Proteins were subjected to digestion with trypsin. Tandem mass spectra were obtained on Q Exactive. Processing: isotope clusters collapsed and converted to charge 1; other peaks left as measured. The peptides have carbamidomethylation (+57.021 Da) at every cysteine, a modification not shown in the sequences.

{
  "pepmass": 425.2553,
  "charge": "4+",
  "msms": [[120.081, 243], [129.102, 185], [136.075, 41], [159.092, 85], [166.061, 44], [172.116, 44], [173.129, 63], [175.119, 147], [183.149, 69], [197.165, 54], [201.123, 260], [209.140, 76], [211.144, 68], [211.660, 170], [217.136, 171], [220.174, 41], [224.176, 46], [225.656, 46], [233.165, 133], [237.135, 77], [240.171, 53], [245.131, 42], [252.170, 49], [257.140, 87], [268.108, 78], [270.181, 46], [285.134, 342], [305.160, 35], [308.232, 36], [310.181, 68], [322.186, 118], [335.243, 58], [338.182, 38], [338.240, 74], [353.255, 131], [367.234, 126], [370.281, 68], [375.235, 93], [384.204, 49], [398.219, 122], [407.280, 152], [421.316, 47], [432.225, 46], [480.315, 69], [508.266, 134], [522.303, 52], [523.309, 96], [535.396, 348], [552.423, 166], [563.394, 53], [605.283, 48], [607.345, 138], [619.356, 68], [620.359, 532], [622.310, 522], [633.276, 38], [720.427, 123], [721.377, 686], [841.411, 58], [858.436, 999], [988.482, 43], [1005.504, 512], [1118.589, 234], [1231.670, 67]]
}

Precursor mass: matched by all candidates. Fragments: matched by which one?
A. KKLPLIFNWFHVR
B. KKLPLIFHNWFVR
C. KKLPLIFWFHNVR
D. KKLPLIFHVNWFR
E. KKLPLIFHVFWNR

Chosen: D (KKLPLIFHVNWFR). b and y ions with a match: 7 for A, 9 for B, 7 for C, 11 for D and 9 for E.

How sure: 0.99
Matched peaks: y6 858.436 | y5 721.377 | y4 622.310 | y7 1005.504 | internal-FH 285.134 | imm. F 120.081 | y8 1118.589 | b2++ 129.102 | y1 175.119 | y3 508.266 | b3-NH3 353.255 | internal-IFH 398.219 | y2 322.186 | internal-FH-CO 257.140 | imm. W 159.092 | internal-HV 237.135 | internal-HV-CO 209.140 | internal-LP-CO 183.149 | b8-H2O++ 480.315 | internal-LP 211.144 | b3 370.281 | y9 1231.670 | y6-NH3 841.411 | b5-NH3 563.394 | b2-NH3 240.171 | internal-FHV 384.204 | y4-NH3 605.283 | b4-NH3++ 225.656 | y7-NH3 988.482 | y2-NH3 305.160